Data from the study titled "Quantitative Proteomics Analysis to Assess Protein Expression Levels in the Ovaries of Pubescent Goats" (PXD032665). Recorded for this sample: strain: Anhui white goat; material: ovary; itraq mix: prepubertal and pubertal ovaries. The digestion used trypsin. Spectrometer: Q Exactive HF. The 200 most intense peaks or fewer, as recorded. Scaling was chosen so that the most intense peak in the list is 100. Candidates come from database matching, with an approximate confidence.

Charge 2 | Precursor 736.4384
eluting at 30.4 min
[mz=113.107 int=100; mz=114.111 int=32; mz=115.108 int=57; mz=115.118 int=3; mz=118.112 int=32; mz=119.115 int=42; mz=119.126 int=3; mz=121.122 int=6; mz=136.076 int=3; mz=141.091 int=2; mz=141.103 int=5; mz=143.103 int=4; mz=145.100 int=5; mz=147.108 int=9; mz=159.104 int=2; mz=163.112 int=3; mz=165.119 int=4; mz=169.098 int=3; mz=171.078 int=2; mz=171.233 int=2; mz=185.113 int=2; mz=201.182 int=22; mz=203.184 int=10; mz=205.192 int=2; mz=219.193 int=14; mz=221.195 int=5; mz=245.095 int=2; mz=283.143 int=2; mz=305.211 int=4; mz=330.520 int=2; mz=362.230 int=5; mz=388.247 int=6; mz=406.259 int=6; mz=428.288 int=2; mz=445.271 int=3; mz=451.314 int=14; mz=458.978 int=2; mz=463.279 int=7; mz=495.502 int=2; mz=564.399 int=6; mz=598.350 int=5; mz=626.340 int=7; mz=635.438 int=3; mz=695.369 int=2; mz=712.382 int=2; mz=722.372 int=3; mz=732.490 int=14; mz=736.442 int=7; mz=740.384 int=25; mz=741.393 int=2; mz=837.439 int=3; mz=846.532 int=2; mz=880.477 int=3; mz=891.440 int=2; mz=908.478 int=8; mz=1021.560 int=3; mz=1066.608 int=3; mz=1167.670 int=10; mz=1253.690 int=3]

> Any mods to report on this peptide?
Yes - an iTRAQ 8-plex tag on the N-terminus and an iTRAQ 8-plex tag on K8.

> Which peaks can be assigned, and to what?
451.314 (y1), 564.399 (y2), 635.438 (y3), 732.490 (y4), 846.532 (y5), 1066.608 (y7), 406.259 (b1), 463.279 (b2), 626.340 (b3), 740.384 (b4), 837.439 (b5), 908.478 (b6), 1021.560 (b7), 445.271 (b2-18), 722.372 (b4-18), 891.440 (b6-17), 598.350 (a3), 880.477 (a6), 736.442 (parent^2), 141.103 (int(PA-28)), 169.098 (int(PA)), 136.076 (imm Y), 305.211 (tag ion), 113.107 (reporter), 114.111 (reporter), 115.108 (reporter), 115.118 (reporter), 118.112 (reporter), 119.115 (reporter), 121.122 (reporter), 741.393 (b4 isotope)

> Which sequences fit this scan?
* (itraq8)-TGYNPALK(itraq8) | 0.99

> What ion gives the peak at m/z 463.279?
Ion b2 is the peak at m/z 463.279: the first 2 residues (TG), charge 1+.

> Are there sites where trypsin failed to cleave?
No missed cleavages.

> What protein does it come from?
Ig-like domain-containing protein (A0A452ECB4), residues 85 to 92 (not unique: other genes encoding it, 3).

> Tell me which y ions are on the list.
y1, y2, y3, y4, y5 and y7.